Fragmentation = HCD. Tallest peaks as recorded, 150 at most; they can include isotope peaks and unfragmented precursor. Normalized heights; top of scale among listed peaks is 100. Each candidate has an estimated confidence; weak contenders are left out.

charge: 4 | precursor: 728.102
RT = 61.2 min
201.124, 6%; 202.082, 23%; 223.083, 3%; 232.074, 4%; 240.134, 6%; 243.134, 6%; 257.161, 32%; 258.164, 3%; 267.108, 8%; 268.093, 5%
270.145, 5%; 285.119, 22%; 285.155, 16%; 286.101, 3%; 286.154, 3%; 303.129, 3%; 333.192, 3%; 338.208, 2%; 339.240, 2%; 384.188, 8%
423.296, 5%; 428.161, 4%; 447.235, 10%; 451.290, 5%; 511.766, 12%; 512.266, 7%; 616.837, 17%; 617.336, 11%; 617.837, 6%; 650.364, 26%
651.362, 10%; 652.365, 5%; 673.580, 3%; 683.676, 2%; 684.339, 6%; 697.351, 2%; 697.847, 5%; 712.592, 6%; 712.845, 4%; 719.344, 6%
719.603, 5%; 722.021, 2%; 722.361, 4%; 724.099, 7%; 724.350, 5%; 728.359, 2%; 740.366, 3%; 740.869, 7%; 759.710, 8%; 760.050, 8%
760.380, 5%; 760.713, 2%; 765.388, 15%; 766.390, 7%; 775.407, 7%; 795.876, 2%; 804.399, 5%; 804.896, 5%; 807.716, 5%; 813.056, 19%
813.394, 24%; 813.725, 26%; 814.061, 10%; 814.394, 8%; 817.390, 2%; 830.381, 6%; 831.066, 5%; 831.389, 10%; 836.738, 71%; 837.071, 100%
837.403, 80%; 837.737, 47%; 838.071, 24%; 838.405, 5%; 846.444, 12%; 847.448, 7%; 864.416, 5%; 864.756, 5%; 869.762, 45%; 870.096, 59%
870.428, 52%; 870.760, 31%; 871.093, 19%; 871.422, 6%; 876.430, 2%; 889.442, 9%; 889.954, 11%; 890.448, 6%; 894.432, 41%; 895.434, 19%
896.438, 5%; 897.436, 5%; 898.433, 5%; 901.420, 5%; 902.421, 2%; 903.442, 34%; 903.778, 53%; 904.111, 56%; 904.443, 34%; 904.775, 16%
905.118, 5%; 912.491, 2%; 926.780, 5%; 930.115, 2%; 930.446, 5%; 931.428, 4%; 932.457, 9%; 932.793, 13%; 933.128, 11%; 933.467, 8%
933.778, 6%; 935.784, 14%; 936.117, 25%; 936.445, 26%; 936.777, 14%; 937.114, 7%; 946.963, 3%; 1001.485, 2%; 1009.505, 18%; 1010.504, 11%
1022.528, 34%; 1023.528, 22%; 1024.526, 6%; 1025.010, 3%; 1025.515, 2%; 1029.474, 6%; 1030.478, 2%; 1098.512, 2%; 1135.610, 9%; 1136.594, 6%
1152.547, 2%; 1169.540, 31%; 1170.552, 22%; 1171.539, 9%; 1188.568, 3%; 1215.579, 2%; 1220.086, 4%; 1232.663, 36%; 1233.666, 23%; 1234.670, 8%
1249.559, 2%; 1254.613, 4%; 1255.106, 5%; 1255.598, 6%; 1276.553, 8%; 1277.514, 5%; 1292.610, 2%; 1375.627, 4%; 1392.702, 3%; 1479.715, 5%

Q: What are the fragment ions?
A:
  650.36 y5
  765.39 y6 +D
  894.43 y7 +E
  1022.53 y8 +K
  511.77 y8++
  1135.61 y9 +I
  1232.66 y10 +P
  616.84 y10++
  1392.70 y11 +C(cam)
  1479.72 y12 +S
  740.37 y12++
  804.40 y13++ +Q
  889.44 y15++ +GL
  946.96 y16++ +N(deam)
  1025.01 y17++ +R
  683.68 y17+++
  722.02 y18+++ +D
  759.71 y19+++ +I
  813.06 y20+++ +C(cam)
  1254.61 y21++ +A
  836.74 y21+++
  869.76 y22+++ +V
  903.44 y23+++ +T
  932.46 y24+++ +S
  202.08 b2 +NS
  303.13 b3 +T
  286.15 y2-NH3
  876.43 y7-H2O
  795.88 y13-NH3++
  285.12 b3-H2O
  286.10 b3-NH3
  384.19 b4-H2O
  201.12 TV internal
  232.07 AC(cam) internal
  339.24 PIK internal
  512.27 y8++ M+1
  617.34 y10++ M+1
  617.84 y10++ M+2
  651.36 y5 M+1
  652.37 y5 M+2
  722.36 y18+++ M+1
  760.05 y19+++ M+1
  760.38 y19+++ M+2
  760.71 y19+++ M+3
  766.39 y6 M+1
  804.90 y13++ M+1
  813.39 y20+++ M+1
  813.73 y20+++ M+2
  814.06 y20+++ M+3
  837.07 y21+++ M+1
  837.40 y21+++ M+2
  837.74 y21+++ M+3
  870.10 y22+++ M+1
  870.43 y22+++ M+2
  870.76 y22+++ M+3
  895.43 y7 M+1
  896.44 y7 M+2
  897.44 y7 M+3
  903.78 y23+++ M+1
  904.11 y23+++ M+2
  904.44 y23+++ M+3
  932.79 y24+++ M+1
  933.13 y24+++ M+2
  933.47 y24+++ M+3
  1023.53 y8 M+1
  1024.53 y8 M+2
  1025.52 y17++ M+1
  1233.67 y10 M+1
  1234.67 y10 M+2
  1255.11 y21++ M+1
  1255.60 y21++ M+2

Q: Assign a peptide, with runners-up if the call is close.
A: NSTVAC(cam)IDRN(deam)GLQSC(cam)PIKEDSFLQR
Posterior probability: 98%
Other candidates: n/a

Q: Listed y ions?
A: y5, y6, y7, y8, y9, y10, y11, y12, y13, y15, y16, y17, y18, y19, y20, y21, y22, y23 and y24.